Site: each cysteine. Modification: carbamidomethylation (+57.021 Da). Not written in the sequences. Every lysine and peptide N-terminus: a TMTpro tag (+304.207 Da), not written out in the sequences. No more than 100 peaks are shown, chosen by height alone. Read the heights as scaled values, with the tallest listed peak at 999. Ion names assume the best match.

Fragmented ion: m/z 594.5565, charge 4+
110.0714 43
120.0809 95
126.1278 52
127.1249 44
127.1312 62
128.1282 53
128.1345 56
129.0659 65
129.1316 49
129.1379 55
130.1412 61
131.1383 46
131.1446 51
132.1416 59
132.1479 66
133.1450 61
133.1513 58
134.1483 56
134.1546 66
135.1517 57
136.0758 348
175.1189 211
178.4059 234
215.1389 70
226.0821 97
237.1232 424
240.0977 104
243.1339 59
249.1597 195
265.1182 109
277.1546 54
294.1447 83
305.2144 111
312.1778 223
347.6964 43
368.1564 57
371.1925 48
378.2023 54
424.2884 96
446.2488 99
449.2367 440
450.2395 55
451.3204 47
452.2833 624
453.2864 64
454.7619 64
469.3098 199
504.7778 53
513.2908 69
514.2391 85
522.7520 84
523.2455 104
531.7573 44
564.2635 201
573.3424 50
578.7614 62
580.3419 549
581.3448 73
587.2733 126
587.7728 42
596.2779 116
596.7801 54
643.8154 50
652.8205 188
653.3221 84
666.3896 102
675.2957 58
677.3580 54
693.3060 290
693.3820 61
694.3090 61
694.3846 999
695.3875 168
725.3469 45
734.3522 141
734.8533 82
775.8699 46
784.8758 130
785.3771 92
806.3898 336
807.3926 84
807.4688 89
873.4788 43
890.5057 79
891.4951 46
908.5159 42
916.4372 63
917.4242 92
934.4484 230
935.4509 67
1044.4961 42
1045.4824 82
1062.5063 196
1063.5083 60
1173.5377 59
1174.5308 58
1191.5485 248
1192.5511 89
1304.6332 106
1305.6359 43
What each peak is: y1 +R = 175.12, y2 +H = 312.18, y3 +H = 449.24, y4 +D = 564.26, y5 +E = 693.31, y6 +L = 806.39, y7 +Q = 934.45, y8 +Q = 1062.51, y8 2+ = 531.76, y9 +E = 1191.55, y9 2+ = 596.28, y10 +L = 1304.63, y10 2+ = 652.82, y11 2+ +Y = 734.35, y12 2+ +T = 784.88, b1 +F = 452.28, b2 +Q = 580.34, b3 +N = 694.38, b4 +L = 807.47, b5 +T = 908.52, y5-H2O = 675.30, y7-H2O = 916.44, y7-NH3 = 917.42, y8-H2O = 1044.50, y8-NH3 = 1045.48, y8-H2O 2+ = 522.75, y8-NH3 2+ = 523.25, y9-H2O = 1173.54, y9-H2O 2+ = 587.27, y10-H2O 2+ = 643.82, y11-H2O 2+ = 725.35, y12-H2O 2+ = 775.87, b3-NH3 = 677.36, b5-H2O = 890.51, b5-NH3 = 891.50, a1 = 424.29, a3 = 666.39, internal-LT = 215.14, internal-TY-CO = 237.12, internal-LE = 243.13, internal-YL-CO = 249.16, internal-TY = 265.12, internal-YL = 277.15, internal-LEQ = 371.19, internal-LTY = 378.20, H immonium = 110.07, F immonium = 120.08, Y immonium = 136.08, intact tag = 305.21, tag reporter = 126.13, tag reporter = 127.12, tag reporter = 127.13, tag reporter = 128.13, tag reporter = 128.13, tag reporter = 129.13, tag reporter = 129.14, tag reporter = 130.14, tag reporter = 131.14, tag reporter = 131.14, tag reporter = 132.14, tag reporter = 132.15, tag reporter = 133.15, tag reporter = 133.15, tag reporter = 134.15, tag reporter = 134.15, tag reporter = 135.15, y3 iso1 = 450.24, b1 iso1 = 453.29, b2 iso1 = 581.34, y9-H2O 2+ iso1 = 587.77, y9 2+ iso1 = 596.78, y10 2+ iso1 = 653.32, y5 iso1 = 694.31, b3 iso1 = 695.39, y11 2+ iso1 = 734.85, y12 2+ iso1 = 785.38, y6 iso1 = 807.39, y7 iso1 = 935.45, y8 iso1 = 1063.51, y9-H2O iso1 = 1174.53, y9 iso1 = 1192.55, y10 iso1 = 1305.64
Interpretation: FQNLTYLEQQLEDHHR - almost certain, 99%
PTMs: only the fixed ones | Formula: C99[13C]7H160N28[15N]2O32 | Calculated monoisotopic mass: 2374.1990 Da | Cleavages seen: 15 of 15 | Protein: Clusterin-associated protein 1 (CLUAP1, Q96AJ1) | Neutral mass: 2374.197 Da | Order taken from the database: none

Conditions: The biological material was derived from Homo sapiens. The proteins had been digested by trypsin. Fragmentation was carried out by HCD, with Orbitrap Fusion Lumos as the instrument.